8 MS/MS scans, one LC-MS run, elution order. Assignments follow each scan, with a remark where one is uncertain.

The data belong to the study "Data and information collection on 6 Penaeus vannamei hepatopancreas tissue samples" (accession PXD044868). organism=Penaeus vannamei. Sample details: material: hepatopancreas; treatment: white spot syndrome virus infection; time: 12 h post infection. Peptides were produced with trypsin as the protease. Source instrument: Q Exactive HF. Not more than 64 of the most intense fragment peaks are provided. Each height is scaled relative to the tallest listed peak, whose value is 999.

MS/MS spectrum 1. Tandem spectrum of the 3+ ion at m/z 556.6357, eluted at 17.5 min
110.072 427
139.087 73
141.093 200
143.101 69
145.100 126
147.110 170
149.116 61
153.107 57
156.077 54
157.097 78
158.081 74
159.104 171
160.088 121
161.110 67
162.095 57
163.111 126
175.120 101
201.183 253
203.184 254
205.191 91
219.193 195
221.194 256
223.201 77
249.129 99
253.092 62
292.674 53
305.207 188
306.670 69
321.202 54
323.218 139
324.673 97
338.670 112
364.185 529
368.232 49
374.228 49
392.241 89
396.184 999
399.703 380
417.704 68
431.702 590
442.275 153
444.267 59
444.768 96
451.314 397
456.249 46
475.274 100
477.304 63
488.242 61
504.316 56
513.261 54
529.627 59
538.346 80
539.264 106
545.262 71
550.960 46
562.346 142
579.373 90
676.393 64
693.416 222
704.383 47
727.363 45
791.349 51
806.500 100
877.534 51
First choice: (+304.21)-SM(+15.99)HDALNQK(+304.21) (prob. 0.95)
Theoretical neutral mass: 1666.8922 Da | Explained intensity: 42% | Residues whose order the peaks leave open: M2-H3
Assigned peaks:
110.072 427 imm(H)
139.087 73 unknown
141.093 200 unknown
143.101 69 unknown
145.100 126 unknown
147.110 170 unknown
149.116 61 unknown
153.107 57 unknown
156.077 54 unknown
157.097 78 unknown
158.081 74 unknown
159.104 171 unknown
160.088 121 unknown
161.110 67 unknown
162.095 57 unknown
163.111 126 unknown
175.120 101 unknown
201.183 253 unknown
203.184 254 unknown
205.191 91 unknown
219.193 195 unknown
221.194 256 unknown
223.201 77 unknown
249.129 99 unknown
253.092 62 unknown
292.674 53 unknown
305.207 188 tag ion
306.670 69 unknown
321.202 54 unknown
323.218 139 unknown
324.673 97 unknown
338.670 112 b(3)++
364.185 529 unknown
368.232 49 unknown
374.228 49 unknown
392.241 89 b(1)
396.184 999 b(4)++
399.703 380 unknown
417.704 68 unknown
431.702 590 b(5)++
442.275 153 unknown
444.267 59 unknown
444.768 96 unknown
451.314 397 y(1)
456.249 46 unknown
475.274 100 b(2)-CH4SO
477.304 63 unknown
488.242 61 b(6)++
504.316 56 unknown
513.261 54 unknown
529.627 59 unknown
538.346 80 unknown
539.264 106 unknown
545.262 71 b(7)++
550.960 46 parent-NH3+++
562.346 142 y(2)-NH3
579.373 90 y(2)
676.393 64 y(3)-NH3
693.416 222 y(3)
704.383 47 unknown
727.363 45 b(4)-CH4SO
791.349 51 unknown
806.500 100 y(4)
877.534 51 y(5)

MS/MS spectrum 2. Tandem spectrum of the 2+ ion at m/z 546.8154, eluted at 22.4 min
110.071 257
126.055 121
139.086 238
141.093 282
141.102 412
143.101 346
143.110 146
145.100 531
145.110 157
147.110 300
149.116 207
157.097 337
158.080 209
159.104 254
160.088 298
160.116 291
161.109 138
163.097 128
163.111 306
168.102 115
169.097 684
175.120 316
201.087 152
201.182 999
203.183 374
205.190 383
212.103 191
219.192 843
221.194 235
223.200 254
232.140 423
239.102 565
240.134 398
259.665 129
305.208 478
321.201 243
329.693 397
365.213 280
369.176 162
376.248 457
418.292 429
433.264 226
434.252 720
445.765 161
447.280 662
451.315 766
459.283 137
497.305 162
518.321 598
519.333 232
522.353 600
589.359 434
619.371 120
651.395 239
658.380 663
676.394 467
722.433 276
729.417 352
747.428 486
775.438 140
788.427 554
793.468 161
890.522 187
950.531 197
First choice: (+304.21)-SQVIEGR (prob. 0.30); or (+304.21)-LGSGGEIR (prob. 0.15); or something else (prob. 0.55)
The evidence is split between these peptides.
Assigned peaks, taking the likeliest candidate:
110.071 257 unknown
126.055 121 unknown
139.086 238 unknown
141.093 282 unknown
141.102 412 unknown
143.101 346 unknown
143.110 146 unknown
145.100 531 unknown
145.110 157 unknown
147.110 300 unknown
149.116 207 unknown
157.097 337 unknown
158.080 209 unknown
159.104 254 unknown
160.088 298 unknown
160.116 291 unknown
161.109 138 unknown
163.097 128 unknown
163.111 306 unknown
168.102 115 unknown
169.097 684 unknown
175.120 316 y(1)
201.087 152 unknown
201.182 999 unknown
203.183 374 unknown
205.190 383 unknown
212.103 191 unknown
219.192 843 unknown
221.194 235 unknown
223.200 254 unknown
232.140 423 y(2)
239.102 565 unknown
240.134 398 unknown
259.665 129 unknown
305.208 478 unknown
321.201 243 unknown
329.693 397 unknown
365.213 280 unknown
369.176 162 unknown
376.248 457 unknown
418.292 429 unknown
433.264 226 unknown
434.252 720 unknown
445.765 161 unknown
447.280 662 unknown
451.315 766 unknown
459.283 137 unknown
497.305 162 unknown
518.321 598 unknown
519.333 232 unknown
522.353 600 unknown
589.359 434 unknown
619.371 120 b(3)
651.395 239 unknown
658.380 663 unknown
676.394 467 unknown
722.433 276 unknown
729.417 352 unknown
747.428 486 unknown
775.438 140 unknown
788.427 554 unknown
793.468 161 unknown
890.522 187 unknown
950.531 197 unknown

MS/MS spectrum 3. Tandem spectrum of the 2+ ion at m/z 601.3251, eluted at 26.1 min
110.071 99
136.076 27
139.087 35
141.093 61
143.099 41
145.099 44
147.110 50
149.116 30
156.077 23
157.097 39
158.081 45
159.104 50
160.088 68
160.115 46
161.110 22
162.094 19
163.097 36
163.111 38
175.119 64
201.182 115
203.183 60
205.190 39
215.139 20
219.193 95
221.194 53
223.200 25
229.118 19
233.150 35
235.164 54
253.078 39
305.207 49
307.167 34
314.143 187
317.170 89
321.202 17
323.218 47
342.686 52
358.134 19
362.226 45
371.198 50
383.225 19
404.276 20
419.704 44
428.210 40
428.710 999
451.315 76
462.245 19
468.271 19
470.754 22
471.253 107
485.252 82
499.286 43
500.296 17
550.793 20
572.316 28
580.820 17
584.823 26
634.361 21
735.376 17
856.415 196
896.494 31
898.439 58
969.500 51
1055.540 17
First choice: (+304.21)-GHGGAGDILT (prob. 0.95)
Theoretical neutral mass: 1200.6406 Da | Explained intensity: 45% | Residues whose order the peaks leave open: G3-A5, L9-T10
Assigned peaks:
110.071 99 imm(H)
136.076 27 unknown
139.087 35 unknown
141.093 61 unknown
143.099 41 unknown
145.099 44 unknown
147.110 50 unknown
149.116 30 unknown
156.077 23 unknown
157.097 39 unknown
158.081 45 unknown
159.104 50 unknown
160.088 68 unknown
160.115 46 unknown
161.110 22 unknown
162.094 19 unknown
163.097 36 unknown
163.111 38 unknown
175.119 64 unknown
201.182 115 unknown
203.183 60 unknown
205.190 39 unknown
215.139 20 y(2)-H2O
219.193 95 unknown
221.194 53 unknown
223.200 25 unknown
229.118 19 int DI
233.150 35 y(2)
235.164 54 unknown
253.078 39 unknown
305.207 49 tag ion
307.167 34 unknown
314.143 187 unknown
317.170 89 unknown
321.202 17 unknown
323.218 47 unknown
342.686 52 b(5)++
358.134 19 unknown
362.226 45 b(1)
371.198 50 b(6)++
383.225 19 unknown
404.276 20 unknown
419.704 44 b(7)-H2O++
428.210 40 unknown
428.710 999 b(7)++
451.315 76 unknown
462.245 19 unknown
468.271 19 unknown
470.754 22 unknown
471.253 107 unknown
485.252 82 b(8)++
499.286 43 b(2)
500.296 17 unknown
550.793 20 unknown
572.316 28 unknown
580.820 17 unknown
584.823 26 unknown
634.361 21 unknown
735.376 17 unknown
856.415 196 b(7)
896.494 31 unknown
898.439 58 unknown
969.500 51 b(8)
1055.540 17 unknown

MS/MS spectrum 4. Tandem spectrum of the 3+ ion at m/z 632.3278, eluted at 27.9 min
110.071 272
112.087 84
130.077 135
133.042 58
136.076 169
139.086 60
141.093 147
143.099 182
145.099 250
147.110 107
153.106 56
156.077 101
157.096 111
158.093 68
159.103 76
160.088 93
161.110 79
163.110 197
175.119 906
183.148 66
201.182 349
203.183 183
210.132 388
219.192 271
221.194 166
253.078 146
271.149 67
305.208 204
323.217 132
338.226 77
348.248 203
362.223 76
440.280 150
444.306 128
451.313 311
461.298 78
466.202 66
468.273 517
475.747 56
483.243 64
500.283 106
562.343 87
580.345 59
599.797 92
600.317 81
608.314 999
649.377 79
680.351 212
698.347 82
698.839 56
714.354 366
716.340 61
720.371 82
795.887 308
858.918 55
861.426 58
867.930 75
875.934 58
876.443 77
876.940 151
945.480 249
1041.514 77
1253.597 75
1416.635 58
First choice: (+304.21)-YPDNRPQGYPLDR (prob. 0.75); or something else (prob. 0.25)
Assigned peaks:
110.071 272 unknown
112.087 84 imm(R-NH3)
130.077 135 unknown
133.042 58 unknown
136.076 169 imm(Y)
139.086 60 unknown
141.093 147 unknown
143.099 182 unknown
145.099 250 unknown
147.110 107 unknown
153.106 56 unknown
156.077 101 unknown
157.096 111 unknown
158.093 68 y(1)-NH3
159.103 76 unknown
160.088 93 unknown
161.110 79 unknown
163.110 197 unknown
175.119 906 y(1)
183.148 66 unknown
201.182 349 unknown
203.183 183 unknown
210.132 388 unknown
219.192 271 unknown
221.194 166 unknown
253.078 146 unknown
271.149 67 unknown
305.208 204 unknown
323.217 132 unknown
338.226 77 unknown
348.248 203 unknown
362.223 76 unknown
440.280 150 a(1)
444.306 128 unknown
451.313 311 unknown
461.298 78 unknown
466.202 66 unknown
468.273 517 b(1)
475.747 56 b(5)++
483.243 64 unknown
500.283 106 y(4)
562.343 87 unknown
580.345 59 unknown
599.797 92 y(10)-NH3++
600.317 81 unknown
608.314 999 y(10)++
649.377 79 unknown
680.351 212 b(3)
698.347 82 b(9)++
698.839 56 unknown
714.354 366 y(12)++
716.340 61 unknown
720.371 82 y(6)
795.887 308 unknown
858.918 55 unknown
861.426 58 unknown
867.930 75 unknown
875.934 58 unknown
876.443 77 unknown
876.940 151 unknown
945.480 249 y(8)
1041.514 77 unknown
1253.597 75 unknown
1416.635 58 unknown

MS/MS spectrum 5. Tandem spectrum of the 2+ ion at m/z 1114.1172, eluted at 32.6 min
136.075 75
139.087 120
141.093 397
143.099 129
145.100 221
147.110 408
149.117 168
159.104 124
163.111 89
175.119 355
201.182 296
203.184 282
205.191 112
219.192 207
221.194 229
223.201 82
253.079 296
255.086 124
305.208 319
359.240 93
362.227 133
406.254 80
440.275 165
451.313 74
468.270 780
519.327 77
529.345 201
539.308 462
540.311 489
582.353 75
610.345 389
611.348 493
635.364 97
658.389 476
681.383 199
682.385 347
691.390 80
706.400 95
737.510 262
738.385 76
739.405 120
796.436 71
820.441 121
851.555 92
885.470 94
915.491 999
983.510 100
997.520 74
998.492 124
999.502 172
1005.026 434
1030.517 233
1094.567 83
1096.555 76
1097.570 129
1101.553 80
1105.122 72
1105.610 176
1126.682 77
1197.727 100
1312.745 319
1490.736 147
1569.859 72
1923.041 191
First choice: (+304.21)-K(+304.21)NQFAN(+0.98)AADEAVAIR (prob. 0.99)
Theoretical neutral mass: 2226.2218 Da | Explained intensity: 29% | Residues whose order the peaks leave open: Q3-F4, A7-D9, A13-I14
Assigned peaks:
136.075 75 unknown
139.087 120 unknown
141.093 397 unknown
143.099 129 unknown
145.100 221 unknown
147.110 408 unknown
149.117 168 unknown
159.104 124 unknown
163.111 89 unknown
175.119 355 y(1)
201.182 296 unknown
203.184 282 unknown
205.191 112 unknown
219.192 207 unknown
221.194 229 unknown
223.201 82 unknown
253.079 296 unknown
255.086 124 unknown
305.208 319 unknown
359.240 93 y(3)
362.227 133 unknown
406.254 80 unknown
440.275 165 unknown
451.313 74 unknown
468.270 780 unknown
519.327 77 unknown
529.345 201 y(5)
539.308 462 unknown
540.311 489 unknown
582.353 75 unknown
610.345 389 unknown
611.348 493 unknown
635.364 97 unknown
658.389 476 y(6)
681.383 199 unknown
682.385 347 unknown
691.390 80 unknown
706.400 95 unknown
737.510 262 b(1)
738.385 76 unknown
739.405 120 unknown
796.436 71 unknown
820.441 121 unknown
851.555 92 b(2)
885.470 94 b(11)++
915.491 999 y(9)
983.510 100 unknown
997.520 74 unknown
998.492 124 unknown
999.502 172 unknown
1005.026 434 unknown
1030.517 233 y(10)
1094.567 83 unknown
1096.555 76 unknown
1097.570 129 unknown
1101.553 80 y(11)
1105.122 72 parent-H2O++
1105.610 176 parent-NH3++
1126.682 77 b(4)
1197.727 100 b(5)
1312.745 319 b(6)
1490.736 147 y(14)
1569.859 72 b(9)
1923.041 191 unknown

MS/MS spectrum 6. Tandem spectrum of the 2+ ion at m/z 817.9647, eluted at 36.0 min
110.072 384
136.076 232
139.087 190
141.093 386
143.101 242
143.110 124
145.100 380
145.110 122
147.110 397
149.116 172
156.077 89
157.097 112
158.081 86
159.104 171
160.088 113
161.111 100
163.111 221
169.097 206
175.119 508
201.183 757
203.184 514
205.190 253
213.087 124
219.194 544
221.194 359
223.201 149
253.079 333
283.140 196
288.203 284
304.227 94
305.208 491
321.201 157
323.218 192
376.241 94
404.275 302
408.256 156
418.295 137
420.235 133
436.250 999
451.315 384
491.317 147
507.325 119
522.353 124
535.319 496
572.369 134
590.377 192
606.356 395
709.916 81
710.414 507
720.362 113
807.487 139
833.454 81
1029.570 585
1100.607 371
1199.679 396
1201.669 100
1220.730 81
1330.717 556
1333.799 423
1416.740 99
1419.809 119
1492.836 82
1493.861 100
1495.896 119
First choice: (+304.21)-MVAPVITQGATSR (prob. 0.99)
Theoretical neutral mass: 1633.9128 Da | Explained intensity: 26% | Residues whose order the peaks leave open: P4-V5, T7-G9, A10-S12
Assigned peaks:
110.072 384 unknown
136.076 232 unknown
139.087 190 unknown
141.093 386 unknown
143.101 242 unknown
143.110 124 unknown
145.100 380 unknown
145.110 122 unknown
147.110 397 unknown
149.116 172 unknown
156.077 89 unknown
157.097 112 unknown
158.081 86 unknown
159.104 171 unknown
160.088 113 unknown
161.111 100 unknown
163.111 221 unknown
169.097 206 unknown
175.119 508 y(1)
201.183 757 unknown
203.184 514 unknown
205.190 253 unknown
213.087 124 unknown
219.194 544 unknown
221.194 359 unknown
223.201 149 unknown
253.079 333 unknown
283.140 196 unknown
288.203 284 unknown
304.227 94 unknown
305.208 491 unknown
321.201 157 unknown
323.218 192 unknown
376.241 94 unknown
404.275 302 unknown
408.256 156 a(1)
418.295 137 unknown
420.235 133 unknown
436.250 999 b(1)
451.315 384 unknown
491.317 147 unknown
507.325 119 a(2)
522.353 124 unknown
535.319 496 b(2)
572.369 134 unknown
590.377 192 unknown
606.356 395 b(3)
709.916 81 unknown
710.414 507 unknown
720.362 113 y(7)
807.487 139 unknown
833.454 81 y(8)
1029.570 585 y(10)
1100.607 371 y(11)
1199.679 396 y(12)
1201.669 100 b(9)
1220.730 81 unknown
1330.717 556 unknown
1333.799 423 unknown
1416.740 99 unknown
1419.809 119 unknown
1492.836 82 unknown
1493.861 100 unknown
1495.896 119 unknown

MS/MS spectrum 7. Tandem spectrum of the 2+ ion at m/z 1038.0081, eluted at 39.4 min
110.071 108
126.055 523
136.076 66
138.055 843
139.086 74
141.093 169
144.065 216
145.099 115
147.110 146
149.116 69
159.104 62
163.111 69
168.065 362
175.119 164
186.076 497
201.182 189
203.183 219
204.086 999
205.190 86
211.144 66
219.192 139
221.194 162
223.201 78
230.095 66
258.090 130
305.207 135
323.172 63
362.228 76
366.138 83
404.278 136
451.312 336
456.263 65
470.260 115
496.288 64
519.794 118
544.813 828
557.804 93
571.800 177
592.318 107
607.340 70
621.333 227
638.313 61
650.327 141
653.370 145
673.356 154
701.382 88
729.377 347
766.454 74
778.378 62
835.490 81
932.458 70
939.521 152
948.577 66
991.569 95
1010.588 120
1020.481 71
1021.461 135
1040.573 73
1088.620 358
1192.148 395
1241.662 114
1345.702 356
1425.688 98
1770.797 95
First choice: (+304.21)-TEDAGLFVC(+57.02)TASNTER (prob. 0.30); or something else (prob. 0.70)
Assigned peaks:
110.071 108 unknown
126.055 523 unknown
136.076 66 unknown
138.055 843 unknown
139.086 74 unknown
141.093 169 unknown
144.065 216 unknown
145.099 115 unknown
147.110 146 unknown
149.116 69 unknown
159.104 62 unknown
163.111 69 unknown
168.065 362 unknown
175.119 164 y(1)
186.076 497 unknown
201.182 189 unknown
203.183 219 unknown
204.086 999 unknown
205.190 86 unknown
211.144 66 unknown
219.192 139 unknown
221.194 162 unknown
223.201 78 unknown
230.095 66 unknown
258.090 130 unknown
305.207 135 unknown
323.172 63 unknown
362.228 76 unknown
366.138 83 unknown
404.278 136 unknown
451.312 336 unknown
456.263 65 unknown
470.260 115 unknown
496.288 64 unknown
519.794 118 unknown
544.813 828 unknown
557.804 93 unknown
571.800 177 unknown
592.318 107 unknown
607.340 70 unknown
621.333 227 unknown
638.313 61 unknown
650.327 141 b(3)
653.370 145 unknown
673.356 154 unknown
701.382 88 unknown
729.377 347 unknown
766.454 74 unknown
778.378 62 b(5)
835.490 81 unknown
932.458 70 unknown
939.521 152 unknown
948.577 66 unknown
991.569 95 unknown
1010.588 120 unknown
1020.481 71 unknown
1021.461 135 unknown
1040.573 73 unknown
1088.620 358 unknown
1192.148 395 unknown
1241.662 114 unknown
1345.702 356 unknown
1425.688 98 y(13)
1770.797 95 unknown

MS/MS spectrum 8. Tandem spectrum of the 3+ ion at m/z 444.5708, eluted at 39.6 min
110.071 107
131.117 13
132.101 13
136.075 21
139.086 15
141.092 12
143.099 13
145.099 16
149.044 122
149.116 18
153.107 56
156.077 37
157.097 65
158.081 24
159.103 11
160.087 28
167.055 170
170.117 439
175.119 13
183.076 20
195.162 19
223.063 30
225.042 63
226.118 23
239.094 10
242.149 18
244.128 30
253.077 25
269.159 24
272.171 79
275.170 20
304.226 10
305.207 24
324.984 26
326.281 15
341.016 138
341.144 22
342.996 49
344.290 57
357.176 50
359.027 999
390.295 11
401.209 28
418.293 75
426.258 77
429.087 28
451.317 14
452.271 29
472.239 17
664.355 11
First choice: (+304.21)-FPDHYVHL (prob. 0.35); or something else (prob. 0.65)
Assigned peaks:
110.071 107 imm(H)
131.117 13 unknown
132.101 13 y(1)
136.075 21 imm(Y)
139.086 15 unknown
141.092 12 unknown
143.099 13 unknown
145.099 16 unknown
149.044 122 unknown
149.116 18 unknown
153.107 56 unknown
156.077 37 unknown
157.097 65 unknown
158.081 24 unknown
159.103 11 unknown
160.087 28 unknown
167.055 170 unknown
170.117 439 unknown
175.119 13 unknown
183.076 20 unknown
195.162 19 unknown
223.063 30 unknown
225.042 63 unknown
226.118 23 unknown
239.094 10 unknown
242.149 18 unknown
244.128 30 unknown
253.077 25 unknown
269.159 24 y(2)
272.171 79 unknown
275.170 20 unknown
304.226 10 unknown
305.207 24 unknown
324.984 26 unknown
326.281 15 unknown
341.016 138 unknown
341.144 22 unknown
342.996 49 unknown
344.290 57 unknown
357.176 50 unknown
359.027 999 unknown
390.295 11 unknown
401.209 28 b(4)++
418.293 75 unknown
426.258 77 unknown
429.087 28 unknown
451.317 14 unknown
452.271 29 unknown
472.239 17 unknown
664.355 11 b(3)